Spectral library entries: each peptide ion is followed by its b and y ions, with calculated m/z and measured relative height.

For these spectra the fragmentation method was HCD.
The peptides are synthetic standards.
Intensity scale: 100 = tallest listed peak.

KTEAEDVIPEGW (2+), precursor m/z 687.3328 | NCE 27
205.097=14.00 y1
262.119=18.99 y2
391.161=3.00 y3
430.230=1.00 b4
488.214=100.00 y4
559.272=3.00 b5
601.298=6.00 y5
674.299=4.00 b6
773.368=16.00 b7
886.452=93.02 b8
983.504=1.00 b9
1112.547=15.00 b10
1169.568=11.00 b11

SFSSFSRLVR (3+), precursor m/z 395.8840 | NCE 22
235.108=6.00 b2
389.240=1.00 y6^2+
432.756=6.00 y7^2+
476.272=100.00 y8^2+
549.806=6.00 y9^2+

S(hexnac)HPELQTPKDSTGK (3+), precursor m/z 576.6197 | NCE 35
147.113=6.00 y1
204.134=12.00 y2
263.119=2.00 b3^2+
305.182=11.00 y3
366.698=3.00 y7^2+
392.214=16.00 y4
507.241=15.00 y5
537.793=10.00 y10^2+
602.314=9.00 y11^2+
635.336=3.00 y6
650.841=72.02 y12^2+
732.389=89.01 y7
833.436=39.99 y8
961.495=13.00 y9
1074.579=25.00 y10
1203.622=7.00 y11
1300.674=100.00 y12

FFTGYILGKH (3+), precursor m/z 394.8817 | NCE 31
156.077=100.00 y1
227.642=6.00 y4^2+
284.172=9.00 y2
295.144=10.00 b2
341.193=41.99 y3
365.716=6.00 y6^2+
394.227=9.00 y7^2+
396.192=2.00 b3
444.751=14.00 y8^2+
453.213=3.00 b4
454.277=56.01 y4
518.285=3.00 y9^2+
567.361=21.00 y5
616.277=2.00 b5
730.425=6.00 y6
787.446=15.00 y7
888.494=4.00 y8

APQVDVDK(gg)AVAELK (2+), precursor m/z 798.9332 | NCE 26
147.113=16.00 y1
169.097=10.00 b2
260.197=18.99 y2
297.156=20.00 b3
389.239=10.00 y3
396.224=27.00 b4
460.277=33.01 y4
511.251=20.00 b5
559.345=13.00 y5
610.320=13.00 b6
630.382=12.00 y6
669.338=5.00 b12^2+
714.888=20.00 y12^2+
725.346=14.00 b7
725.880=6.00 b13^2+
763.415=100.00 y13^2+
872.520=17.00 y7
967.484=9.00 b8
987.547=35.01 y8
1038.521=8.00 b9
1086.615=27.00 y9
1137.590=15.00 b10
1201.642=70.02 y10
1208.627=12.00 b11
1300.711=43.99 y11
1337.670=15.00 b12
1428.769=17.00 y12
1450.754=6.00 b13

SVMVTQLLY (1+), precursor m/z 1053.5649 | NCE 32
187.108=33.01 b2
295.165=6.00 y2
318.148=100.00 b3
417.217=49.00 b4
518.264=26.00 b5
646.323=15.00 b6
759.407=35.01 b7

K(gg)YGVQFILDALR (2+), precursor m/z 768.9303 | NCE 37
175.119=17.00 y1
288.203=3.00 y2
359.240=39.99 y3
406.208=11.00 b2
463.230=7.00 b3
474.267=11.00 y4
562.298=5.00 b4
587.351=15.00 y5
700.435=17.00 y6
847.504=33.01 y7
975.562=41.99 y8
1074.631=13.00 y9
1131.652=100.00 y10
1294.715=36.01 y11

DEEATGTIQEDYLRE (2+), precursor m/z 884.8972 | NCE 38
245.077=100.00 b2
304.162=16.00 y2
374.119=45.00 b3
417.246=10.00 y3
445.157=9.00 b4
546.204=3.00 b5
580.309=52.98 y4
695.336=20.00 y5
824.378=16.00 y6
952.437=28.00 y7
1065.521=17.00 y8
1166.569=10.00 y9
1223.590=29.00 y10
1324.638=21.00 y11
1395.675=9.00 y12
1524.718=2.00 y13

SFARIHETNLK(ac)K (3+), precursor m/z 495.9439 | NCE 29
147.113=24.00 y1
235.108=16.00 b2
317.218=31.01 y2
356.698=37.99 b6^2+
421.219=31.01 b7^2+
430.302=12.00 y3
456.251=9.00 y7^2+
462.246=15.00 b4
471.743=16.00 b8^2+
528.765=28.00 b9^2+
544.345=17.00 y4
575.330=15.00 b5
585.307=18.01 b10^2+
590.844=7.00 y9^2+
626.362=100.00 y10^2+
645.393=38.99 y5
670.359=8.00 b11^2+
699.896=18.01 y11^2+
712.389=23.00 b6
774.436=24.00 y6
841.432=4.00 b7
911.495=3.00 y7
1056.522=1.00 b9
1169.606=4.00 b10

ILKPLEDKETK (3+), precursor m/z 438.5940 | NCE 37
147.113=24.00 y1
227.175=7.00 b2
248.160=48.00 y2
253.153=2.00 y4^2+
310.666=5.00 y5^2+
375.187=2.00 y6^2+
377.203=14.00 y3
405.242=2.00 b7^2+
431.729=7.00 y7^2+
452.323=1.00 b4
469.289=2.00 b8^2+
480.256=54.00 y8^2+
505.298=34.01 y4
544.303=14.00 y9^2+
620.325=29.00 y5
749.368=50.98 y6
862.452=46.00 y7
959.504=100.00 y8

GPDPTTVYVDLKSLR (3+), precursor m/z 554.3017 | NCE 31
155.081=35.01 b2
175.119=3.00 y1
270.108=66.99 b3
308.711=13.00 y5^2+
366.224=3.00 y6^2+
375.235=18.01 y3
415.758=3.00 y7^2+
497.290=15.00 y8^2+
503.330=10.00 y4
546.824=11.00 y9^2+
597.348=22.00 y10^2+
616.414=9.00 y5
643.835=2.00 b12^2+
647.872=22.00 y11^2+
668.325=4.00 b7
696.398=100.00 y12^2+
731.441=23.00 y6
753.912=31.01 y13^2+
830.509=22.00 y7
993.573=38.99 y8
1092.641=9.00 y9
1193.689=8.00 y10
1294.737=4.00 y11

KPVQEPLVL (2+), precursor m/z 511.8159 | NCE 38
132.102=41.99 y1
226.155=8.00 b2
231.170=25.00 y2
291.666=4.00 b5^2+
325.223=13.00 b3
340.192=10.00 b6^2+
441.307=1.00 y4
453.282=9.00 b4
582.325=75.00 b5
679.377=24.00 b6
792.461=100.00 b7
891.530=15.00 b8